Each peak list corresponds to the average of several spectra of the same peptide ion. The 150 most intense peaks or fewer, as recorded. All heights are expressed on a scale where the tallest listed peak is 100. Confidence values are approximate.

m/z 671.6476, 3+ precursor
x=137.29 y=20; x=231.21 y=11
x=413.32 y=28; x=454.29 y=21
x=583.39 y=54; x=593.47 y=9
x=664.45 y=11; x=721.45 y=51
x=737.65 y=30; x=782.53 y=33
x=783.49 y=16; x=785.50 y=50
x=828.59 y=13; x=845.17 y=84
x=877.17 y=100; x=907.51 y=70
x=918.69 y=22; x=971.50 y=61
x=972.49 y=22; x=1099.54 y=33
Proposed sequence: LFTNISTHQWSDGGFM(+15.99)R [90%]
Mods: oxidation on M16
Chemical formula: C89H129N25O27S
Calculated monoisotopic mass: 2011.9210 Da
Cleavages seen: 6 of 16
Order taken from the database: L1-F2, T3-T7, S11-D12, G13-R17
Marked peaks:
mz,ion
413.32,y10+++
583.39,y5+
785.50,y7+
877.17,y15++
971.50,y8+
972.49,y8+ iso1
1099.54,y9+

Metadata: Species sampled: Zea mays. Precursor fragmentation: HCD. MS2 resolution: low (0.5 m/z tolerance).